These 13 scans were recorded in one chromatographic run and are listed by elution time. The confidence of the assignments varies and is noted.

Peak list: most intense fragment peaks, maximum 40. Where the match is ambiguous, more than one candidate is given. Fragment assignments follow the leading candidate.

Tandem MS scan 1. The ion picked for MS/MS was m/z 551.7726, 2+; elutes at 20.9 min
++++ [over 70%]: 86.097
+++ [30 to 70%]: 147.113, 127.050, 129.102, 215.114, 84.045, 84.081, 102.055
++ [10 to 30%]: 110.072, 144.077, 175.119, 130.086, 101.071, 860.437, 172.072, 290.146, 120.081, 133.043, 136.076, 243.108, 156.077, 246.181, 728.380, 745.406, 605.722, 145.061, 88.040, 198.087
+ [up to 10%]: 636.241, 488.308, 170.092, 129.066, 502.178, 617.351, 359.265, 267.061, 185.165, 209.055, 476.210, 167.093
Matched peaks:
- 147.113: y1 +K
- 246.181: y2 +V
- 359.265: y3 +L
- 488.308: y4 +E
- 617.351: y5 +E
- 745.406: y6 +Q
- 860.437: y7 +D
- 172.072: b1 +(cam)-N
- 243.108: b2 +A
- 129.102: y1-H2O
- 130.086: y1-NH3
- 728.380: y6-NH3
- 144.077: a1
- 215.114: a2
- 502.178: internal-DQEE
- 84.045: Imm-E-H2O
- 84.081: Imm-K-NH3
- 86.097: Imm-L/I
- 88.040: Imm-D
- 101.071: Imm-Q
- 102.055: Imm-E
Best match: (cam)-NADQEELVK - 90%
Mods: carbamidomethylation on the N-terminus
Share of listed intensity explained: 66%
Bond coverage: 8 of 8

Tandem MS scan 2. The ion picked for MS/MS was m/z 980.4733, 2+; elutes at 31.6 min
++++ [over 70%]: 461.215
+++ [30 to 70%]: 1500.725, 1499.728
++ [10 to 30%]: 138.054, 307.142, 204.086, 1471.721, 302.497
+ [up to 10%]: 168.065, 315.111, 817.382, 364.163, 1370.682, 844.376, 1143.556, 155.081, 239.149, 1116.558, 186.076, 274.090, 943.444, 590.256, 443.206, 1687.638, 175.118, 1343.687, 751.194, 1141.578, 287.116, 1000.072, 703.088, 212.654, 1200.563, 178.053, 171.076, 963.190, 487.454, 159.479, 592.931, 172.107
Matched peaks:
- 307.142: y2 +C(cam)K
- 364.163: y3 +G
- 461.215: y4 +P
- 590.256: y5 +E
- 817.382: y8 +GGL
- 1116.558: y11 +VTV
- 844.376: b7
- 943.444: b8 +V
- 1143.556: b10 +TV
- 1370.682: b13 +GGL
- 1499.728: b14 +E
- 443.206: y4-H2O
- 1471.721: a14
- 155.081: internal-PG
- 315.111: internal-PGC(cam)
- 1500.725: b14 isotope
Best match: (cam)-VRGEESEVTVGGLEPGC(cam)K - 10% or VRGEESE(cam)VTVGGLEPGC(cam)K - 10% or VRGE(cam)ESEVTVGGLEPGC(cam)K - 10% or VRGEE(cam)SEVTVGGLEPGC(cam)K - 5%

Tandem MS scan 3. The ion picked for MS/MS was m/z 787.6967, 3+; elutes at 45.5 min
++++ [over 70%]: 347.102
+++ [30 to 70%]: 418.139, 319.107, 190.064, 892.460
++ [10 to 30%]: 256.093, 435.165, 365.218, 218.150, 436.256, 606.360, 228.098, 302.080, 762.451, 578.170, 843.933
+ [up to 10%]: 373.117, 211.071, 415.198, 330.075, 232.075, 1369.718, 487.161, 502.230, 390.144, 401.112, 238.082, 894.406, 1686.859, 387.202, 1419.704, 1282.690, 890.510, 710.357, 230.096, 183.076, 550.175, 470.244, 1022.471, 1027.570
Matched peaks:
- 218.150: y2 +AK
- 365.218: y3 +F
- 436.256: y4 +A
- 606.360: y6 +GL
- 762.451: y8 +GV
- 890.510: y9 +Q
- 1027.570: y10 +H
- 1282.690: y13 +GPT
- 1369.718: y14 +S
- 1686.859: y17 +PGY
- 843.933: y17++
- 892.460: y18++ +P
- 347.102: b2 +(cam)-C(cam)E
- 418.139: b3 +A
- 578.170: b4 +C(cam)
- 190.064: a1
- 319.107: a2
- 390.144: a3
- 550.175: a4
- 232.075: internal-AC(cam)
- 415.198: internal-PPGY
- 502.230: internal-PPGYS
Best match: (cam)-C(cam)EAC(cam)PPGYSGPTHQGVGLAFAK - 70% or C(cam)E(cam)AC(cam)PPGYSGPTHQGVGLAFAK - 5%

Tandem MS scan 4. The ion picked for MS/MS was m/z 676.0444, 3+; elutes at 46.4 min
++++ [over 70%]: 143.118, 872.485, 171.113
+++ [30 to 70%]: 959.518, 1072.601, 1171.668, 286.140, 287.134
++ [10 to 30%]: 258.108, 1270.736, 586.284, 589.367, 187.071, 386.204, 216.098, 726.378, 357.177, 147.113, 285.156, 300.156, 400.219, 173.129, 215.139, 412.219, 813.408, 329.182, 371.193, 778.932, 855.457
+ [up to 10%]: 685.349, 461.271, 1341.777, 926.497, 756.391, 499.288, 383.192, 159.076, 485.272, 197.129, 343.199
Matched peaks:
- 778.932: y12++
- 357.177: b3 +NEL
- 926.497: b15++
- 216.098: a2
- 329.182: a3
Best match: NELIP(ox)LIYLENPRRNR - 20% or NELIPLIYLENP(ox)RRNR - 15%

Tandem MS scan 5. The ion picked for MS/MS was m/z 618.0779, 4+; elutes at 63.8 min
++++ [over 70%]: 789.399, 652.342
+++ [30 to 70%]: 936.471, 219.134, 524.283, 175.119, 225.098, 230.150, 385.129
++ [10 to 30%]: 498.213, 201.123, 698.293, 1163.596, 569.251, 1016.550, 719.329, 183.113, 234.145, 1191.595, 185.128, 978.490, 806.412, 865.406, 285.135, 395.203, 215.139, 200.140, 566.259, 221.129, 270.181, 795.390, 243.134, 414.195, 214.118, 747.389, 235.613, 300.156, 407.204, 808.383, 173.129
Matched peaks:
- 175.119: y1 +R
- 524.283: y4 +YSV
- 652.342: y5 +Q
- 789.399: y6 +H
- 395.203: y6++
- 936.471: y7 +F
- 1163.596: y9 +NI
- 747.389: y18+++
- 230.150: b2 +TK
- 214.118: internal-VN
- 215.139: internal-LE-CO
- 243.134: internal-LE
- 270.181: internal-GIV
- 285.135: internal-FH
- 300.156: internal-LEG
- 566.259: internal-LEEH(cam)
Best match: TKLEEH(cam)LEGIVNIFHQYSVR - 20% or TKLEE(cam)HLEGIVNIFHQYSVR - 5% or TKLE(cam)EHLEGIVNIFHQYSVR - 5%

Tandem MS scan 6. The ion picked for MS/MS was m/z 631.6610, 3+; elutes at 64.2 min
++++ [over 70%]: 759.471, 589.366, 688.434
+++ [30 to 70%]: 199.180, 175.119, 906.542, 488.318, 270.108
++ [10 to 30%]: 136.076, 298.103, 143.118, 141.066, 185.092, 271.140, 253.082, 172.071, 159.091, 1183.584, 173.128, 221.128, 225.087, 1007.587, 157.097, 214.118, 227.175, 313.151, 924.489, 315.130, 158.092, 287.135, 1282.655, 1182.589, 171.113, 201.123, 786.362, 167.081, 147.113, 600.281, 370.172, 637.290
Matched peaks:
- 175.119: y1 +R
- 488.318: y4 +SIL
- 589.366: y5 +T
- 688.434: y6 +V
- 759.471: y7 +A
- 906.542: y8 +F
- 1007.587: y9 +T
- 315.130: b2 +(cam)-QE
- 298.103: b2-NH3
- 158.092: a1
- 287.135: a2
- 143.118: internal-AV-CO
- 157.097: internal-PS-CO
- 167.081: internal-PS-H2O
- 171.113: internal-AV
- 173.128: internal-VT-CO
- 185.092: internal-PS
- 199.180: internal-IL-CO
- 201.123: internal-VT
- 227.175: internal-IL
- 313.151: internal-PSQ
- 370.172: internal-PSQG
Best match: (cam)-QEPSQGTTTFAVTSILR - 60% or QE(cam)PSQGTTTFAVTSILR - 10%

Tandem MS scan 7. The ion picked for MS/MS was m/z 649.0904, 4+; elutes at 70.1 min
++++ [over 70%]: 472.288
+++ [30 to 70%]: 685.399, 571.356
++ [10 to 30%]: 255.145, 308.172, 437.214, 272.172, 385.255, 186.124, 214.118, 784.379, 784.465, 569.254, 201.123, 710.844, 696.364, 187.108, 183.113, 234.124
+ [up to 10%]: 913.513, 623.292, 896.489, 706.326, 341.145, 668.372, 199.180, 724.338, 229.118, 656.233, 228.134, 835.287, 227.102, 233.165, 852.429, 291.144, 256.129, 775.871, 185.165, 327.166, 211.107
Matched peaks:
- 272.172: y2 +PR
- 385.255: y3 +L
- 472.288: y4 +S
- 571.356: y5 +V
- 685.399: y6 +N
- 784.465: y7 +V
- 913.513: y8 +E
- 308.172: b2 +(cam)-LH
- 437.214: b3 +E
- 623.292: b4 +W
- 724.338: b5 +T
- 852.429: b6 +K
- 710.844: b11++
- 784.379: b12++ +F
- 255.145: y2-NH3
- 228.134: y4-NH3++
- 668.372: y6-NH3
- 896.489: y8-NH3
- 706.326: b5-H2O
- 775.871: b12-NH3++
- 183.113: internal-SL-H2O
- 186.124: internal-VN-CO
- 187.108: internal-VS
- 201.123: internal-SL
- 214.118: internal-VN
- 227.102: internal-PE
- 229.118: internal-LD
- 341.145: internal-PEN
- 569.254: internal-PENLD
Best match: (cam)-LHEWTKPENLDFIEVNVSLPR - 55% or LH(cam)EWTKPENLDFIEVNVSLPR - 15%

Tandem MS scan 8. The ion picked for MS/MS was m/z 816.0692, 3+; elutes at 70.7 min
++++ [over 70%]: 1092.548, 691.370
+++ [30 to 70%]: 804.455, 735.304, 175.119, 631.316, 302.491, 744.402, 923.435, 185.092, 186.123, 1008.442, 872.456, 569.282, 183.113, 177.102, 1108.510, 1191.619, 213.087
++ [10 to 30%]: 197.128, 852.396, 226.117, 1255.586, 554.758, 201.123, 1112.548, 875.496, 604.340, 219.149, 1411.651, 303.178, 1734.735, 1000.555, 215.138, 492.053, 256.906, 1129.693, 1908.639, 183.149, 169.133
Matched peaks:
- 175.119: y1 +R
- 303.178: y2 +Q
- 604.340: y5 +STI
- 691.370: y6 +S
- 804.455: y7 +L
- 875.496: y8 +A
- 1092.548: y10 +GC(cam)
- 1191.619: y11 +V
- 569.282: b4
- 852.396: b7 +PDA
- 923.435: b8 +A
- 1108.510: b10 +QG
- 554.758: b10++
- 1255.586: b11 +F
- 1411.651: b13 +VG
- 183.113: internal-LS-H2O
- 185.092: internal-PD-CO
- 197.128: internal-TI-H2O
- 201.123: internal-LS
- 213.087: internal-PD
- 215.138: internal-TI
Best match: FLH(cam)NPDAAQGFVGC(cam)ALSSTIQR - 40% or (cam)-FLHNPDAAQGFVGC(cam)ALSSTIQR - 25%

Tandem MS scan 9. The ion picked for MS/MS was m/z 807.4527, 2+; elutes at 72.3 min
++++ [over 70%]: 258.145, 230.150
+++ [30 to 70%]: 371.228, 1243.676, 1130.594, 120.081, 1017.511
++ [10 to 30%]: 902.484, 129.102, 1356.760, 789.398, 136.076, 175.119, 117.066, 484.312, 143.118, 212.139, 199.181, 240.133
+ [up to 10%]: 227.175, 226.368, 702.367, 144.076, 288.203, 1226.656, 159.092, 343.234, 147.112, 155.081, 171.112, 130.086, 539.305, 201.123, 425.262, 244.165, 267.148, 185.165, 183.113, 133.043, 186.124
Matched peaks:
- 175.119: y1 +R
- 288.203: y2 +L
- 425.262: y3 +H
- 539.305: y4 +N
- 702.367: y5 +Y
- 789.398: y6 +S
- 902.484: y7 +L
- 1017.511: y8 +D
- 1130.594: y9 +L
- 1243.676: y10 +L
- 1356.760: y11 +I
- 258.145: b2 +(cam)-SL
- 371.228: b3 +I
- 484.312: b4 +L
- 1226.656: y10-NH3
- 240.133: b2-H2O
- 117.066: a1
- 230.150: a2
- 343.234: a3
- 183.113: internal-LS-H2O
- 199.181: internal-LI-CO
- 201.123: internal-LS
- 227.175: internal-LI
- 136.076: Imm-Y
Best match: (cam)-SLILLDLSYNHLR - 75%

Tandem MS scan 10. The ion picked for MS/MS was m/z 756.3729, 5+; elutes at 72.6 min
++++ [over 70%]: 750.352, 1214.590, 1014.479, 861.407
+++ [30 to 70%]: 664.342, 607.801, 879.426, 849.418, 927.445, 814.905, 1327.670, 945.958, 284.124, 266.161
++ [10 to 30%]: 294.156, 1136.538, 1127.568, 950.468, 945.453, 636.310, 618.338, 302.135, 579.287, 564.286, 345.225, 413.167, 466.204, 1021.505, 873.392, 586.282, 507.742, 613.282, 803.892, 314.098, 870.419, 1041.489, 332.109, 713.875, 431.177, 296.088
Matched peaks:
- 345.225: y3 +IGR
- 618.338: y5 +C(cam)I
- 870.419: y7 +DH
- 927.445: y8 +G
- 1014.479: y9 +S
- 507.742: y9++
- 1127.568: y10 +L
- 564.286: y10++
- 1214.590: y11 +S
- 607.801: y11++
- 1327.670: y12 +I
- 664.342: y12++
- 713.875: y13++ +V
- 814.905: y15++ +DS
- 879.426: y16++ +E
- 294.156: b2 +(cam)-HV
- 466.204: b4 +GD
- 579.287: b5 +L
- 636.310: b6 +G
- 750.352: b7 +N
- 849.418: b8 +V
- 950.468: b9 +T
- 1021.505: b10 +A
- 1136.538: b11 +D
- 803.892: b16++
- 861.407: b17++ +D
- 945.453: b19-H2O++
- 266.161: a2
- 284.124: internal-DVS-H2O
- 302.135: internal-DVS
- 314.098: internal-EDS-H2O
- 332.109: internal-EDS
- 431.177: internal-EDSV
- 945.958: b19-H2O++ isotope
Best match: (cam)-HVGDLGNVTADKDGVADVSIEDSVISLSGDHC(cam)IIGR - 50% or H(cam)VGDLGNVTADKDGVADVSIEDSVISLSGDHC(cam)IIGR - 20%

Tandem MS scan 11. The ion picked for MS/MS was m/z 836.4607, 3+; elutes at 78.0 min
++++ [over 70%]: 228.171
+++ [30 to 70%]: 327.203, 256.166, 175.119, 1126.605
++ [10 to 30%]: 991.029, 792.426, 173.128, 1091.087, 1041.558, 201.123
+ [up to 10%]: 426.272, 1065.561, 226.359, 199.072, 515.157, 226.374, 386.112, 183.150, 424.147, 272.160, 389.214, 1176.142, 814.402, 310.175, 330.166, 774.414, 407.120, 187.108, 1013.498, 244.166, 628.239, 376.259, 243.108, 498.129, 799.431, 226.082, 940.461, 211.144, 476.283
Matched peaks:
- 175.119: y1 +R
- 389.214: y3 +VD
- 814.402: y7
- 991.029: y17++
- 1041.558: y18++ +T
- 1091.087: y19++ +V
- 1126.605: y20++ +A
- 1176.142: y21++ +V
- 256.166: b2 +(cam)-VV
- 327.203: b3 +A
- 426.272: b4 +V
- 228.171: a2
- 173.128: internal-VT-CO
- 201.123: internal-VT
- 272.160: internal-AVT
Best match: (cam)-VVAVTPTTLELGWLRPQAEVDR - 40%

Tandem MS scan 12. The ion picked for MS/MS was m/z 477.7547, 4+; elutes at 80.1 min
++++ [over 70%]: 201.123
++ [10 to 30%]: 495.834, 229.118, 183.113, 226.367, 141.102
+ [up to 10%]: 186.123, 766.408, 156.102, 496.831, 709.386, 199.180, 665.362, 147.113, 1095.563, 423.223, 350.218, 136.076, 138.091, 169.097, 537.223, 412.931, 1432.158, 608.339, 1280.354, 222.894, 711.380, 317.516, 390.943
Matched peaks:
- 147.113: y1 +K
- 423.223: y3 +FE
- 608.339: y4 +K(cam)
- 665.362: y5 +G
- 766.408: y6 +T
- 1095.563: y9 +SEL
- 229.118: b2 +DL
- 201.123: a2
Best match: DLLDDLKSELTGK(cam)FEK - 35%

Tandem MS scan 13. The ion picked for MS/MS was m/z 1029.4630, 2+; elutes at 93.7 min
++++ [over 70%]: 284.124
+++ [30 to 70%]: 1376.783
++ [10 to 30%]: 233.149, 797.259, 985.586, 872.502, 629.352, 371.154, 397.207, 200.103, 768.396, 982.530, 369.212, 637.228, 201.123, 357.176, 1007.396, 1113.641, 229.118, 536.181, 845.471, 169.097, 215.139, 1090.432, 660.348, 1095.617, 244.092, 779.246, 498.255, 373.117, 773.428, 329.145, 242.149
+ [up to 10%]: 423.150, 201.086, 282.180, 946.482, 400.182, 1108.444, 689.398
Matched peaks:
- 233.149: y2 +TI
- 629.352: y6
- 373.117: b3 +C(cam)PD
- 536.181: b4 +Y
- 637.228: b5 +T
- 797.259: b6 +C(cam)
- 1007.396: b8 +PI
- 1108.444: b9 +T
- 215.139: y2-H2O
- 779.246: b6-H2O
- 1090.432: b9-H2O
- 284.124: internal-PAD
- 371.154: internal-SPAD
- 397.207: internal-PADI
- 498.255: internal-PADIT
Best match: C(cam)PDYTC(cam)PITFSSPADITI - 90%
Mods: carbamidomethylation on C1 and carbamidomethylation on C6
Share of listed intensity explained: 47%
Bond coverage: 8 of 17

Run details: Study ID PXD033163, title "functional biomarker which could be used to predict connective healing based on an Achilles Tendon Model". Sample from Homo sapiens. Peptides were generated by digestion with trypsin. Note that fragmentation was by HCD.